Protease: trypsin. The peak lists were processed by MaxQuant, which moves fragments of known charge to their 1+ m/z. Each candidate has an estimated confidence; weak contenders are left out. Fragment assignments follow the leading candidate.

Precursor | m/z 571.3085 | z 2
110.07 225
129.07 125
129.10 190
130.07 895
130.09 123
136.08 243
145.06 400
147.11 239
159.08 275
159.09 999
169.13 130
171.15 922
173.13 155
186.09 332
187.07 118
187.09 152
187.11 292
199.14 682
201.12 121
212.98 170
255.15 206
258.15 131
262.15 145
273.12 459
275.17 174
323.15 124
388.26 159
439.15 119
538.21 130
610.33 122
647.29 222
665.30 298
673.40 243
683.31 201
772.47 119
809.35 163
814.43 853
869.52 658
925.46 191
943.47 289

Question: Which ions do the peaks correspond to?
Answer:
m/z 147.11: y1
m/z 275.17: y2
m/z 388.26: y3
m/z 814.43: y7
m/z 943.47: y8
m/z 199.14: b2
m/z 129.10: y1-18
m/z 130.09: y1-17
m/z 258.15: y2-17
m/z 925.46: y8-18
m/z 171.15: a2

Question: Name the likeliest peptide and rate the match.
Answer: VVEPDDVIQK
Match confidence: 99%

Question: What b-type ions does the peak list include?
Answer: b2.

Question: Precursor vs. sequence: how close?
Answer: By calculation the m/z is 571.3086, which means an error of -0.2 ppm.